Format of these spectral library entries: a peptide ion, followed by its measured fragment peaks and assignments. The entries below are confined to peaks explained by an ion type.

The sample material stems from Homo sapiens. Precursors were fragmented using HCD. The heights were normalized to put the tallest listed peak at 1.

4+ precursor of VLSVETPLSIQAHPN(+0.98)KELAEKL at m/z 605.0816
110.072 (rel. 0.125) (immonium H)
185.165 (rel. 0.873) (a2)
213.160 (rel. 0.399) (b2)
282.181 (rel. 0.132) (b3-H2O)
513.268 (rel. 0.180) (y9-NH3++)
521.782 (rel. 0.107) (y9++)
590.312 (rel. 0.086) (y10++)
596.992 (rel. 0.408) (y16+++)
625.829 (rel. 0.091) (y11++)
626.327 (rel. 0.092) (y11++ isotope)
680.851 (rel. 0.136) (y12-H2O++)
681.346 (rel. 0.268) (y12-NH3++)
689.858 (rel. 0.241) (y12++)
746.399 (rel. 0.260) (y13++)
789.916 (rel. 1.000) (y14++)
846.453 (rel. 0.236) (y15++)
886.475 (rel. 0.100) (y16-NH3++)
894.984 (rel. 0.813) (y16++)
945.506 (rel. 0.208) (y17++)
1001.522 (rel. 0.103) (y18-NH3++)
1010.032 (rel. 0.211) (y18++)
1042.556 (rel. 0.319) (y9)
Probability correct: 90%

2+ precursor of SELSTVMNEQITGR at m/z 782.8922
175.120 (rel. 0.057) (y1)
189.088 (rel. 0.180) (a2)
201.125 (rel. 0.071) (LS internal)
217.083 (rel. 0.632) (b2)
232.142 (rel. 0.154) (y2)
312.157 (rel. 0.083) (b3-H2O)
330.169 (rel. 0.247) (b3)
333.190 (rel. 0.267) (y3)
399.190 (rel. 0.078) (b4-H2O)
417.200 (rel. 0.070) (b4)
446.274 (rel. 0.135) (y4)
500.238 (rel. 0.084) (b5-H2O)
518.253 (rel. 0.045) (b5)
574.336 (rel. 0.159) (y5)
599.313 (rel. 0.070) (b6-H2O)
703.379 (rel. 0.116) (y6)
817.421 (rel. 0.428) (y7)
931.445 (rel. 0.048) (y8-NH3)
948.464 (rel. 1.000) (y8)
1047.533 (rel. 0.371) (y9)
1148.583 (rel. 0.295) (y10)
1218.587 (rel. 0.042) (y11-NH3)
1235.614 (rel. 0.331) (y11)
1348.708 (rel. 0.070) (y12)
Probability correct: 99%

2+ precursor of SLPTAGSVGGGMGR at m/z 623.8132
171.113 (rel. 0.384) (PT-CO internal)
173.129 (rel. 0.423) (a2)
175.119 (rel. 0.074) (y1)
181.097 (rel. 0.310) (PT-H2O internal)
183.113 (rel. 0.051) (b2-H2O)
199.108 (rel. 0.333) (PT internal)
201.124 (rel. 0.112) (b2)
232.141 (rel. 0.044) (y2)
252.135 (rel. 0.242) (PTA-H2O internal)
270.145 (rel. 0.093) (PTA internal)
327.166 (rel. 0.085) (PTAG internal)
414.199 (rel. 0.050) (PTAGS internal)
477.224 (rel. 0.163) (y5)
513.265 (rel. 0.057) (PTAGSV internal)
514.752 (rel. 0.042) (y12-H2O++)
517.221 (rel. 0.060) (y6-NH3)
523.756 (rel. 0.234) (y12++)
534.246 (rel. 0.949) (y6)
633.315 (rel. 0.367) (y7)
720.347 (rel. 0.321) (y8)
759.363 (rel. 0.041) (y9-H2O)
777.368 (rel. 0.937) (y9)
830.400 (rel. 0.052) (y10-H2O)
848.405 (rel. 1.000) (y10)
931.443 (rel. 0.052) (y11-H2O)
949.452 (rel. 0.490) (y11)
1046.505 (rel. 0.333) (y12)
Probability correct: 99%

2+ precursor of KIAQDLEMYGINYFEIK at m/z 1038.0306
120.081 (rel. 0.160) (immonium F)
129.103 (rel. 1.000) (y1-H2O)
130.087 (rel. 0.149) (y1-NH3)
136.076 (rel. 0.221) (immonium Y)
147.113 (rel. 0.291) (y1)
157.134 (rel. 0.199) (IA-CO internal)
185.129 (rel. 0.183) (IA internal)
200.104 (rel. 0.102) (AQ internal)
242.187 (rel. 0.172) (b2)
260.198 (rel. 0.423) (y2)
277.119 (rel. 0.133) (FE internal)
313.188 (rel. 0.494) (IAQ internal)
313.223 (rel. 0.168) (b3)
315.131 (rel. 0.172) (AQD internal)
371.230 (rel. 0.185) (y3-H2O)
389.240 (rel. 0.183) (y3)
428.215 (rel. 0.134) (IAQD internal)
536.309 (rel. 0.274) (y4)
556.311 (rel. 0.264) (b5)
641.401 (rel. 0.111) (a6)
669.395 (rel. 0.165) (b6)
688.849 (rel. 0.097) (b12++)
699.373 (rel. 0.190) (y5)
770.380 (rel. 0.169) (b13++)
798.439 (rel. 0.178) (b7)
813.416 (rel. 0.316) (y6)
926.500 (rel. 0.088) (y7)
929.479 (rel. 0.207) (b8)
983.523 (rel. 0.471) (y8)
1029.526 (rel. 0.154) (p-NH3++)
1092.542 (rel. 0.239) (b9)
1146.587 (rel. 0.372) (y9)
1149.566 (rel. 0.194) (b10)
1262.651 (rel. 0.200) (b11)
1277.628 (rel. 0.334) (y10)
1376.694 (rel. 0.165) (b12)
1406.670 (rel. 0.321) (y11)
1519.755 (rel. 0.184) (y12)
1539.756 (rel. 0.100) (b13)
1634.784 (rel. 0.170) (y13)
1815.881 (rel. 0.084) (b15)
1816.867 (rel. 0.106) (y15-NH3)
1833.881 (rel. 0.189) (y15)
Probability correct: 99%